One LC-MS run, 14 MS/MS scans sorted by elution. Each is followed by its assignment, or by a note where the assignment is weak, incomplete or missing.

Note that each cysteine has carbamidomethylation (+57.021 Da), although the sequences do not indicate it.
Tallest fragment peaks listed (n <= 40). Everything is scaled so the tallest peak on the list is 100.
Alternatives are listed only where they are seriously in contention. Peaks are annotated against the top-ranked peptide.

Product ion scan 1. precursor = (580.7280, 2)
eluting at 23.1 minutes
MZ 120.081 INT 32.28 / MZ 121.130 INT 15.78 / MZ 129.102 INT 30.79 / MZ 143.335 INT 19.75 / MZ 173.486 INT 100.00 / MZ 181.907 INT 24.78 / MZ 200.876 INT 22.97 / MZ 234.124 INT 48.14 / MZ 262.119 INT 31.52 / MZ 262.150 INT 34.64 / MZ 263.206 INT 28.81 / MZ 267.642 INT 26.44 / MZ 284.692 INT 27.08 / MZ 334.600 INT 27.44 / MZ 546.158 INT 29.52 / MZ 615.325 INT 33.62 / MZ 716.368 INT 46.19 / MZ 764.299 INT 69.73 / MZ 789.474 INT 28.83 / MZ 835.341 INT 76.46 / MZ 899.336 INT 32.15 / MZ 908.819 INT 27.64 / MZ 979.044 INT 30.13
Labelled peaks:
m/z 262.150: y(2) +SR
m/z 899.336: y(8)
m/z 262.119: b(2) +NF
m/z 764.299: y(7)-CH4SO
m/z 835.341: y(8)-CH4SO
m/z 234.124: a(2)
m/z 120.081: imm(F)
First choice: NFASCM[Oxidation]GDSR
Confidence: weak, 60%
Competing matches: none

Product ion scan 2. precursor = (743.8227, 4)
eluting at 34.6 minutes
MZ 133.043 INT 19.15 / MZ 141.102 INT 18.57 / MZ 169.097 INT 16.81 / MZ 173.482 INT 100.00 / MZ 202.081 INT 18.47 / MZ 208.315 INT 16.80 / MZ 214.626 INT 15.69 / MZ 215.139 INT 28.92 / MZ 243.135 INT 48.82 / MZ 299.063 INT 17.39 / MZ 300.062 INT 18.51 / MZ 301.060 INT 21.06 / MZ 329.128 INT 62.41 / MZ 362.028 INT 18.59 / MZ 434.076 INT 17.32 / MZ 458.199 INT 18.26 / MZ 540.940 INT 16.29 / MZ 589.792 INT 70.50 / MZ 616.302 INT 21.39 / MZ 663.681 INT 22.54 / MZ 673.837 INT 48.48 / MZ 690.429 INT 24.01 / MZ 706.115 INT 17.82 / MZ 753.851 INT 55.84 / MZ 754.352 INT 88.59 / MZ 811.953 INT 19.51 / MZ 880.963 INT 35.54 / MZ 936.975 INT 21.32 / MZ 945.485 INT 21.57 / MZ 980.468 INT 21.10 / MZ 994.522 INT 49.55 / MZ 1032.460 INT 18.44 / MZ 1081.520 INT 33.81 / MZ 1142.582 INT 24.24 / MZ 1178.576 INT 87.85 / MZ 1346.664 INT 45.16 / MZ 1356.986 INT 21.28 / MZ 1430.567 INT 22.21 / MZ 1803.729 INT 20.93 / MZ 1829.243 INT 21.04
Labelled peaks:
m/z 1081.520: y(10)
m/z 1178.576: y(11) +P
m/z 589.792: y(11)²⁺
m/z 1346.664: y(13) +PA
m/z 673.837: y(13)²⁺
m/z 753.851: y(14)²⁺ +C
m/z 458.199: b(6)
m/z 616.302: y(12)-H2O²⁺
m/z 329.128: internal-CPA
m/z 133.043: imm(C(cam))
m/z 754.352: y(14)²⁺ iso1
First choice: GGAGNTSTSCGDSNSICPAPSTMSKAEEAK
Confidence: weak, 60%
Competing matches: none

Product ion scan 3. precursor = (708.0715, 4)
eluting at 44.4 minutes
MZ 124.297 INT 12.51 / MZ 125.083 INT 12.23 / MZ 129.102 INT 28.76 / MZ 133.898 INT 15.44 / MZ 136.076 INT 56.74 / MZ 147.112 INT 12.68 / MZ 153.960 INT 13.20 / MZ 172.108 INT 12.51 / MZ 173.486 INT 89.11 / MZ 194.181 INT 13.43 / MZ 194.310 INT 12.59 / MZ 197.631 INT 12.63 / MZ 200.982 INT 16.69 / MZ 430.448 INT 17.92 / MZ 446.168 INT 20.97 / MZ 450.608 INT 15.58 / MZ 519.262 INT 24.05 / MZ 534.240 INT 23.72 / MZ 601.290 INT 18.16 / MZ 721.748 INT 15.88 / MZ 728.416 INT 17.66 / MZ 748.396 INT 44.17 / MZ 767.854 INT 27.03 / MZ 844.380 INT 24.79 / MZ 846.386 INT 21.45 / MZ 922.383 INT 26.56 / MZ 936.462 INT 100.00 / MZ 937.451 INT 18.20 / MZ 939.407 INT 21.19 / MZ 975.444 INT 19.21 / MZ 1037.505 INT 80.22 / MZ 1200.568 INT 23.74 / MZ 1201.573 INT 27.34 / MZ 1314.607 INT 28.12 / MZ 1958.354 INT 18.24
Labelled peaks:
m/z 147.112: y(1) +K
m/z 748.396: y(7)
m/z 936.462: y(9) +GM
m/z 1037.505: y(10) +T
m/z 519.262: y(10)²⁺
m/z 1200.568: y(11) +Y
m/z 1314.607: y(12) +N
m/z 767.854: y(14)²⁺ +GY
m/z 939.407: b(7)
m/z 534.240: b(8)²⁺ +Q
m/z 129.102: y(1)-H2O
m/z 922.383: b(7)-NH3
m/z 136.076: imm(Y)
m/z 1201.573: y(11) iso1
First choice: QKFM[Oxidation]CEVQVEGYNYTGMGNSTNKK
Confidence: strong, 90%
Competing matches: none
Mods: oxidation on M4 | Molecular formula: C119H185N33O41S3 | Mass error: +0.0 ppm | Cleavages seen: 9 of 23

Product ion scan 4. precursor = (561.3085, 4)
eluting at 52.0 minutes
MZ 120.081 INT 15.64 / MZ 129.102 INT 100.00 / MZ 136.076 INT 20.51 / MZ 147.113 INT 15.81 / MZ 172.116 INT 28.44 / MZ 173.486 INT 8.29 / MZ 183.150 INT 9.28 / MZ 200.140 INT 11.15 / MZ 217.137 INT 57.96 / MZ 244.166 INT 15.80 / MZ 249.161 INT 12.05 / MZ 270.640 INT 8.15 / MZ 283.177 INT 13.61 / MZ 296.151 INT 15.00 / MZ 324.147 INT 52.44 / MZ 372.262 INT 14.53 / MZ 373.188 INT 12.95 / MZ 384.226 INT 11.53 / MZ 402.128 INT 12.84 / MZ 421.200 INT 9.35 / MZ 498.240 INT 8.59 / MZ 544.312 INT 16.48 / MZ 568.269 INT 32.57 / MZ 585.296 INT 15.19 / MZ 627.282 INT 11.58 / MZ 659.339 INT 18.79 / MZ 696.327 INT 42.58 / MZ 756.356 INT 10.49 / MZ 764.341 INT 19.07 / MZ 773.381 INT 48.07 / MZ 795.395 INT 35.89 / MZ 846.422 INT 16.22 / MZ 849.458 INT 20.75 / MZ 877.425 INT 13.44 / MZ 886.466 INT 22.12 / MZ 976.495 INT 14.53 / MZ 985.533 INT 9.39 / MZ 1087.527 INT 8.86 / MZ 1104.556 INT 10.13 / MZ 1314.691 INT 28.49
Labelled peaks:
m/z 147.113: y(1) +K
m/z 498.240: y(4) +YGM
m/z 627.282: y(5) +E
m/z 764.341: y(6) +H
m/z 877.425: y(7) +L
m/z 976.495: y(8) +V
m/z 1104.556: y(9) +Q
m/z 1314.691: y(11) +PI
m/z 849.458: y(15)²⁺
m/z 129.102: y(1)-H2O
m/z 1087.527: y(9)-NH3
m/z 217.137: a(2)
m/z 283.177: internal-KPG
m/z 384.226: internal-PGKT
m/z 136.076: imm(Y)
First choice: MITAKPGKTPIQVLHEYGMK
Confidence: strong, 90%
Competing matches: none
Mods: none | Molecular formula: C101H168N26O27S2 | Mass error: +1.6 ppm | Cleavages seen: 9 of 19

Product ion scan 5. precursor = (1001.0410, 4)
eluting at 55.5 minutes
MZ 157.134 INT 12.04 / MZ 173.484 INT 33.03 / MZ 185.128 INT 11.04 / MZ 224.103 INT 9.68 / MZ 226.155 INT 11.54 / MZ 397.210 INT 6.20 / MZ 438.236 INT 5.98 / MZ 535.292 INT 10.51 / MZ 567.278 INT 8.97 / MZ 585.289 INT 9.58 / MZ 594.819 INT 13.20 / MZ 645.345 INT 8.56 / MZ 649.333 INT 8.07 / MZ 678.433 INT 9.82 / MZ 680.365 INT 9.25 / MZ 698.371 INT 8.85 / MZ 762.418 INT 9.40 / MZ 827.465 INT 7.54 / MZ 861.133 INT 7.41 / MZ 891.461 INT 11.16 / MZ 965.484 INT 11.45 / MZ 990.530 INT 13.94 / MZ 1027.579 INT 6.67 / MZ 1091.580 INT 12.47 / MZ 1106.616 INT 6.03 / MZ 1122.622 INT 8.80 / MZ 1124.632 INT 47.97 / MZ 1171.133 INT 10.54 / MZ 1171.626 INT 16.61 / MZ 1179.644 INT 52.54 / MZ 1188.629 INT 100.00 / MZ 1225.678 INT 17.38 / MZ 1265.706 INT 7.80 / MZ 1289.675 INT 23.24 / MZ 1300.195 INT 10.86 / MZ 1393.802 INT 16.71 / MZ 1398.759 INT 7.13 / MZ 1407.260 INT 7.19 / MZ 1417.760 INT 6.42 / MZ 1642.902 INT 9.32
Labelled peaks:
m/z 535.292: y(5)
m/z 649.333: y(6) +N
m/z 762.418: y(7) +L
m/z 891.461: y(8) +E
m/z 990.530: y(9) +V
m/z 1091.580: y(10) +T
m/z 1188.629: y(11) +P
m/z 594.819: y(11)²⁺
m/z 1289.675: y(12) +T
m/z 645.345: y(12)²⁺
m/z 185.128: b(2) +AL
m/z 1265.706: b(12)
m/z 1393.802: b(13) +K
m/z 1122.622: b(21)²⁺
m/z 1179.644: b(22)²⁺ +N
m/z 1300.195: b(25)²⁺ +PGS
m/z 1407.260: b(27)²⁺ +IT
m/z 827.465: y(8)-CH4SO
m/z 1027.579: y(10)-CH4SO
m/z 1124.632: y(11)-CH4SO
m/z 1225.678: y(12)-CH4SO
m/z 397.210: b(4)-H2O
m/z 585.289: b(6)-H2O
m/z 698.371: b(7)-H2O
m/z 1171.133: b(22)-NH3²⁺
m/z 1398.759: b(27)-NH3²⁺
m/z 157.134: a(2)
m/z 226.155: internal-PK
m/z 678.433: internal-PKPVQK
m/z 1171.626: b(22)-NH3²⁺ iso1
First choice: ALTESTLPKPVQKPPKSNVNNNPGSITPTVELNGLAM[Oxidation]K
Confidence: strong, 90%
Competing matches: none
Mods: oxidation on M37 | Molecular formula: C174H294N48O57S | Mass error: +1.1 ppm | Cleavages seen: 14 of 37

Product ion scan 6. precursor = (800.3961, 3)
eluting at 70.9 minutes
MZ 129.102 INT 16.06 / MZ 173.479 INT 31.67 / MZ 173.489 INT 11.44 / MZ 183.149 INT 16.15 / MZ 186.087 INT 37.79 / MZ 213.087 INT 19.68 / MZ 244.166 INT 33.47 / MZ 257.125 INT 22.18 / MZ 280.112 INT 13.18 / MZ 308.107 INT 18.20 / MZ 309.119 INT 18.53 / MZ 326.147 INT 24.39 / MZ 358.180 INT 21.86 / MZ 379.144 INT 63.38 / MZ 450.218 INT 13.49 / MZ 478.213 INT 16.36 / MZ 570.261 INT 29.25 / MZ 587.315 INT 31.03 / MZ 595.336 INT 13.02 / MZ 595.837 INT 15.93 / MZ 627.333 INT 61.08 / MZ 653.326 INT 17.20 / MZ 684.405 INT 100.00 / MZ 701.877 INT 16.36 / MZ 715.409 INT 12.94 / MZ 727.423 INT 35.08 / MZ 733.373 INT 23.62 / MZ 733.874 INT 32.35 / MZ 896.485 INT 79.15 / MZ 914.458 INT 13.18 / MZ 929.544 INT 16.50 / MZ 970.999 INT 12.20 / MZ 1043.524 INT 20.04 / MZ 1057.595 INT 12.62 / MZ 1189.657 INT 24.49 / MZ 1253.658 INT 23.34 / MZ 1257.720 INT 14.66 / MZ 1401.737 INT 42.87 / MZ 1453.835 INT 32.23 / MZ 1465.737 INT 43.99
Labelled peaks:
m/z 244.166: y(2) +PK
m/z 684.405: y(6)
m/z 896.485: y(8) +PD
m/z 1043.524: y(9) +M[Oxidation]
m/z 1253.658: y(11) +PL
m/z 627.333: y(11)²⁺
m/z 1465.737: y(13) +PD
m/z 733.373: y(13)²⁺
m/z 186.087: b(2) +AN
m/z 257.125: b(3) +A
m/z 129.102: y(1)-H2O
m/z 1189.657: y(11)-CH4SO
m/z 595.336: y(11)-CH4SO²⁺
m/z 1401.737: y(13)-CH4SO
m/z 326.147: b(4)-H2O
m/z 213.087: internal-PD
m/z 280.112: internal-CF-CO
m/z 308.107: internal-CF
m/z 358.180: internal-PLM[Oxidation]
m/z 379.144: internal-CFA
m/z 478.213: internal-CFAV
m/z 570.261: internal-PDPLM[Oxidation]
m/z 653.326: internal-PDPSKQ
m/z 595.837: y(11)-CH4SO²⁺ iso1
m/z 733.874: y(13)²⁺ iso1
First choice: ANASICFAVPDPLM[Oxidation]PDPSKQPK
Confidence: strong, 90%
Competing matches: none
Mods: oxidation on M14 | Molecular formula: C105H167N27O33S2 | Mass error: +0.2 ppm | Cleavages seen: 8 of 21

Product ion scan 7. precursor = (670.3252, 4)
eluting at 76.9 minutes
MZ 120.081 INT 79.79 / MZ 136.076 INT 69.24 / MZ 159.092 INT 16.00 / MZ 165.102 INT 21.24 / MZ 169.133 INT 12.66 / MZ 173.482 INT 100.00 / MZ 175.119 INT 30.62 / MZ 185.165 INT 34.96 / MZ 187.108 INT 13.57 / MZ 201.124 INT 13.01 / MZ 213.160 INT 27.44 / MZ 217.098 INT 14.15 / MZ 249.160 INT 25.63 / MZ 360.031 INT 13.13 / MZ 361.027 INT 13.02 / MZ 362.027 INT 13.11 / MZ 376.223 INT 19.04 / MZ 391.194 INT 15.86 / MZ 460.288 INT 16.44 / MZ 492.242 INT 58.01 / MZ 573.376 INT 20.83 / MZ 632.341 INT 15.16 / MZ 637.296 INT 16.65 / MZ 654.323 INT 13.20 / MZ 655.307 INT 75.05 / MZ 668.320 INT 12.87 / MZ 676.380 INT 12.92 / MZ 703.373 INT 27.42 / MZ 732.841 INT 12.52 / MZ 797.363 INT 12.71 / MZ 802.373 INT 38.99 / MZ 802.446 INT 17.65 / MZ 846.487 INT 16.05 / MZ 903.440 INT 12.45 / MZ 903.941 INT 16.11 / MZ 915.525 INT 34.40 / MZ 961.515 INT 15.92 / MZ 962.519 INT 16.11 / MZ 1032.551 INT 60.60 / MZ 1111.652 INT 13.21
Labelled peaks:
m/z 175.119: y(1) +R
m/z 391.194: y(3) +TD
m/z 492.242: y(4) +T
m/z 655.307: y(5) +Y
m/z 802.373: y(6) +F
m/z 213.160: b(2) +VL
m/z 376.223: b(3) +Y
m/z 903.440: b(16)²⁺
m/z 637.296: y(5)-H2O
m/z 185.165: a(2)
m/z 120.081: imm(F)
m/z 136.076: imm(Y)
m/z 903.941: b(16)²⁺ iso1
First choice: VLYIDIDIHHGDGVEEAFYTTDR
Confidence: strong, 90%
Competing matches: none
Mods: none | Molecular formula: C120H176N30O40 | Mass error: +2.1 ppm | Cleavages seen: 8 of 22

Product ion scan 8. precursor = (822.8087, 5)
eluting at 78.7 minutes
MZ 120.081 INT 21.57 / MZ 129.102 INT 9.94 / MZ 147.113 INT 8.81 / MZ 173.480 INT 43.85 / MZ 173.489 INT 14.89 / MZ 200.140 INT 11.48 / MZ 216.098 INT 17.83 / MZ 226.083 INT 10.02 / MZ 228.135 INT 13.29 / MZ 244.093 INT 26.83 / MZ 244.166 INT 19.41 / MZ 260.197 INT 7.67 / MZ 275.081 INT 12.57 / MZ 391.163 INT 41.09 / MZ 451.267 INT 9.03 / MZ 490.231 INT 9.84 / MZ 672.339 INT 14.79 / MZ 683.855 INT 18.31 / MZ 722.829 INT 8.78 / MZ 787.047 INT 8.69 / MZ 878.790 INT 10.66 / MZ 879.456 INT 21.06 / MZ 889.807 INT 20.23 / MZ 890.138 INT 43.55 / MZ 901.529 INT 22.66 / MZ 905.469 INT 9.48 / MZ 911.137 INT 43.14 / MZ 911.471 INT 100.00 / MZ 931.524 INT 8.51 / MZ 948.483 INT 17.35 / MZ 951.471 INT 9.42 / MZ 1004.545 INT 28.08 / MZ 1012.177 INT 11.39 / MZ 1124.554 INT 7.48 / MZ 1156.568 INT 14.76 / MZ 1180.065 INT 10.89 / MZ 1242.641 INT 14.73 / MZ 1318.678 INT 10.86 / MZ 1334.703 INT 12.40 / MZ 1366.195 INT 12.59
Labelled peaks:
m/z 147.113: y(1) +K
m/z 260.197: y(2) +L
m/z 244.166: y(4)²⁺ +NI
m/z 1004.545: y(9)
m/z 878.790: y(24)³⁺
m/z 1366.195: y(25)²⁺ +P
m/z 911.137: y(25)³⁺
m/z 244.093: b(2) +NE
m/z 391.163: b(3) +F
m/z 490.231: b(4) +V
m/z 129.102: y(1)-H2O
m/z 226.083: b(2)-H2O
m/z 672.339: b(6)-H2O
m/z 216.098: a(2)
m/z 228.135: internal-GIG
m/z 451.267: internal-LISH
m/z 120.081: imm(F)
m/z 911.471: y(25)³⁺ iso1
First choice: NEFVSLINCSSQPPLISHGIGKDVESCHDM[Oxidation]AALNILK
Confidence: strong, 90%
Competing matches: none
Mods: oxidation on M30 | Molecular formula: C176H285N49O58S3 | Mass error: +1.2 ppm | Cleavages seen: 9 of 36

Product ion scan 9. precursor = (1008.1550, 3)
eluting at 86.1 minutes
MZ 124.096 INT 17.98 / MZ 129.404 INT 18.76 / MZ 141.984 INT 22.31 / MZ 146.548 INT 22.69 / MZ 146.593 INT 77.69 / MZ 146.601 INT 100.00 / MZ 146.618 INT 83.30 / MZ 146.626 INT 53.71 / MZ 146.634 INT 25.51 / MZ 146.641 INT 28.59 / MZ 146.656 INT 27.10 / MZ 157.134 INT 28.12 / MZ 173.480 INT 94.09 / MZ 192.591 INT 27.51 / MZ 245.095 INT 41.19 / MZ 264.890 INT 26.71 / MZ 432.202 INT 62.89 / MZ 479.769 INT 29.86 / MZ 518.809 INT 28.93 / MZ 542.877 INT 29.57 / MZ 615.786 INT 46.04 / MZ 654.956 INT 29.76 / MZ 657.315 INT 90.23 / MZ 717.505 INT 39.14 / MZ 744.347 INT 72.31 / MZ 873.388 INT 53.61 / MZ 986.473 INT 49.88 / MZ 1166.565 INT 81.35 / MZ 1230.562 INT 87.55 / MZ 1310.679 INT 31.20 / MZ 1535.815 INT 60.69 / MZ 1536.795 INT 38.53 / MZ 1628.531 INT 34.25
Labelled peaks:
m/z 432.202: y(3) +PCR
m/z 657.315: y(6) +PGA
m/z 744.347: y(7) +S
m/z 873.388: y(8) +E
m/z 986.473: y(9) +L
m/z 1230.562: y(11) +PM[Oxidation]
m/z 615.786: y(11)²⁺
m/z 1535.815: b(16)
m/z 1166.565: y(11)-CH4SO
m/z 157.134: a(2)
First choice: ALAEGVSASLHTLLGDPCPM[Oxidation]LESPGAPCR
Confidence: strong, 90%
Competing matches: none
Mods: oxidation on M20 | Molecular formula: C127H208N36O43S3 | Mass error: +2.4 ppm | Cleavages seen: 7 of 28

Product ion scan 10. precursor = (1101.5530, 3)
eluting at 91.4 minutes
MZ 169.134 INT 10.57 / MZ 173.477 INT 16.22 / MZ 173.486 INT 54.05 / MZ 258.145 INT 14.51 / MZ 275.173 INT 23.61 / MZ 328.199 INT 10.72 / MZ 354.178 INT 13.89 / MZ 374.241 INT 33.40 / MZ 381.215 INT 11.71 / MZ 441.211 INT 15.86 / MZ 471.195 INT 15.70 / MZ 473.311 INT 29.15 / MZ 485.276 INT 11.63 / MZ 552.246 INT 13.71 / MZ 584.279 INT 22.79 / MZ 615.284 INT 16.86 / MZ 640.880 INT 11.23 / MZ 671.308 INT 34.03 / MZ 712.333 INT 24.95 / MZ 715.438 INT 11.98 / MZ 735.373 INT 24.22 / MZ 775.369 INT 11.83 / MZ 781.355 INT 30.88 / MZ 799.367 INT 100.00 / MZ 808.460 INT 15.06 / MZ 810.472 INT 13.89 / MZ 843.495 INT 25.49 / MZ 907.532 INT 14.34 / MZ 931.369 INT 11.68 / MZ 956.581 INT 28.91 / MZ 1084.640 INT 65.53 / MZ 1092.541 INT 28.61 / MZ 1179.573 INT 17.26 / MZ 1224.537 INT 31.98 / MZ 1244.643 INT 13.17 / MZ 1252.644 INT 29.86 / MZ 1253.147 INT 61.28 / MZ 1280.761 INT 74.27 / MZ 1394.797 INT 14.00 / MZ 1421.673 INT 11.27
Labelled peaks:
m/z 275.173: y(2) +QK
m/z 374.241: y(3) +V
m/z 473.311: y(4) +V
m/z 715.438: y(6) +EL
m/z 843.495: y(7) +Q
m/z 956.581: y(8) +L
m/z 1084.640: y(10) +GA
m/z 1280.761: y(12) +PV
m/z 640.880: y(12)²⁺
m/z 1394.797: y(13) +N
m/z 1252.644: y(23)²⁺
m/z 671.308: b(6)
m/z 799.367: b(7) +Q
m/z 1092.541: b(10) +PPV
m/z 1179.573: b(11) +S
m/z 258.145: y(2)-NH3
m/z 735.373: b(7)-CH4SO
m/z 781.355: b(7)-H2O
m/z 354.178: internal-PQQ
m/z 381.215: internal-PPVS
m/z 441.211: internal-SPQQ
m/z 471.195: internal-PPM[Oxidation]E
m/z 584.279: internal-PPM[Oxidation]EL
m/z 615.284: internal-PM[Oxidation]ELQ
m/z 712.333: internal-PPM[Oxidation]ELQ
m/z 1253.147: y(23)²⁺ iso1
First choice: SPPM[Oxidation]ELQPPVSPQQSECNPVGALQELVVQK
Confidence: strong, 90%
Competing matches: none
Mods: oxidation on M4 | Molecular formula: C142H232N38O48S2 | Mass error: +1.5 ppm | Cleavages seen: 13 of 29

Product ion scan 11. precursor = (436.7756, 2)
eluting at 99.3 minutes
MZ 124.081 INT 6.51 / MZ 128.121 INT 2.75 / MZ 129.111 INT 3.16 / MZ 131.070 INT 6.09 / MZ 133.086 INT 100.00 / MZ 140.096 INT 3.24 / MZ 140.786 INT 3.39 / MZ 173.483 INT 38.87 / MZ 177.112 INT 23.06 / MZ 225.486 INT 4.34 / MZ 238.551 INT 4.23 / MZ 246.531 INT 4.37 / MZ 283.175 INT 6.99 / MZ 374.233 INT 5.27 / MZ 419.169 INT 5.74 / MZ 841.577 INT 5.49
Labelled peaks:
m/z 374.233: y(3) +LNK
m/z 129.111: a(1)
First choice: RSRVLNK
Confidence: weak, 60%
Competing matches: none

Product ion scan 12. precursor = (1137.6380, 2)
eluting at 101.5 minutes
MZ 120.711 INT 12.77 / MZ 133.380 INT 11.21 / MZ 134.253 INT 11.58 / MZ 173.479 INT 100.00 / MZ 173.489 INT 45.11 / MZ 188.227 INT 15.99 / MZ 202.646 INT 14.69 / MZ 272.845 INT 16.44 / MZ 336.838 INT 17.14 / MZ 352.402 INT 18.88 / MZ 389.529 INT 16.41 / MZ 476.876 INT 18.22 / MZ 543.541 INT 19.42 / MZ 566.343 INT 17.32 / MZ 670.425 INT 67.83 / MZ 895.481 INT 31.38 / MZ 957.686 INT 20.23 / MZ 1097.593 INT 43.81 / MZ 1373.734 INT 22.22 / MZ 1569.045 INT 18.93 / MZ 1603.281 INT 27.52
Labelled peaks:
m/z 670.425: b(6)
m/z 1097.593: b(10)
m/z 1373.734: b(12) +YI
First choice: RSLLSIPNTDYIQLLSEIAK
Confidence: weak, 60%
Competing matches: none

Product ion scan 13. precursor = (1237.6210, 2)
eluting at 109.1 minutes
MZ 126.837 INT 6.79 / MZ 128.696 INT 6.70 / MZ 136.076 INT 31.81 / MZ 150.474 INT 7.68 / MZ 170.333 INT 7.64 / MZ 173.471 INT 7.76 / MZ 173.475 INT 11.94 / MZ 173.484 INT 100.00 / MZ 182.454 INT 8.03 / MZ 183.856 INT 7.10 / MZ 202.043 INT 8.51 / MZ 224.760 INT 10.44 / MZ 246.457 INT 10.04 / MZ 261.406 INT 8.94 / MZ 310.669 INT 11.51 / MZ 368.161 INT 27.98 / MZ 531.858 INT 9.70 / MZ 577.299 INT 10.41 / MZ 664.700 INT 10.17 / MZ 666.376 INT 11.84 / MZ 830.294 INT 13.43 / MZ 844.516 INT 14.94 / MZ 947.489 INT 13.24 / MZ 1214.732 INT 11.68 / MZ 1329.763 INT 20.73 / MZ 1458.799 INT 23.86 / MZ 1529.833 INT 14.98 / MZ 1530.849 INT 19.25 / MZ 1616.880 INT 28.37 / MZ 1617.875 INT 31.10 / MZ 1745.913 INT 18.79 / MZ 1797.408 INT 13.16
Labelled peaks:
m/z 844.516: y(8)
m/z 1214.732: y(11) +LEK
m/z 1329.763: y(12) +D
m/z 1458.799: y(13) +E
m/z 1529.833: y(14) +A
m/z 1616.880: y(15) +S
m/z 1745.913: y(16) +E
m/z 368.161: b(3) +FGY
m/z 136.076: imm(Y)
m/z 1530.849: y(14) iso1
m/z 1617.875: y(15) iso1
First choice: FGYVDFESAEDLEKALELTGLK
Confidence: strong, 90%
Competing matches: none
Mods: none | Molecular formula: C113H172N24O38 | Mass error: +0.4 ppm | Cleavages seen: 8 of 21

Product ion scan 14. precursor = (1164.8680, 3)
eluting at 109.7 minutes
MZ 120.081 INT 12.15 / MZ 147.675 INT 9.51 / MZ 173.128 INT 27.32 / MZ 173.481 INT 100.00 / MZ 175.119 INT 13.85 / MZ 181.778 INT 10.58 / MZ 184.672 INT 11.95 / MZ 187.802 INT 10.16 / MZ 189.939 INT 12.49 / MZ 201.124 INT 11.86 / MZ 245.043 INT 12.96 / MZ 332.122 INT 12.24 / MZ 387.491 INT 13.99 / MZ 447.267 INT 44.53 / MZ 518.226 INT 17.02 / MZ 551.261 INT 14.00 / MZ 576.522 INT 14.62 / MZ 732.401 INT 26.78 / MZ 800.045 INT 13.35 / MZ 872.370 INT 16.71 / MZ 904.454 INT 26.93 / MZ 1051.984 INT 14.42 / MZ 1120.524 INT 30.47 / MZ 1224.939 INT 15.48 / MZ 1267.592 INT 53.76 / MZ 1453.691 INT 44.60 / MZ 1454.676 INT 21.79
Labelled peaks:
m/z 175.119: y(1) +R
m/z 447.267: y(4) +SGK
m/z 732.401: y(7) +LGD
m/z 904.454: y(9) +GD
m/z 1120.524: y(11) +TD
m/z 1267.592: y(12) +F
m/z 1453.691: y(14) +SV
m/z 201.124: b(2) +SL
m/z 173.128: a(2)
m/z 518.226: internal-PSDAF
m/z 120.081: imm(F)
First choice: SLDPSDAFNGVDCNSLSFLSVFTDGDLGDSGKR
Confidence: strong, 90%
Competing matches: none
Mods: only the fixed ones | Molecular formula: C148H226N40O56S | Mass error: +1.0 ppm | Cleavages seen: 8 of 32

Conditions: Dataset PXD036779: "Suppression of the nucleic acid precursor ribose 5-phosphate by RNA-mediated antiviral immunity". Sample origin: Homo sapiens. Conditions of this sample: strain: HEK293 (PKR suppressed); material: cells; time: 48 h after transfection; extract: GFP-Trap pull-down, tryptic digest. The proteins were cleaved with trypsin. MS instrument: Orbitrap Fusion.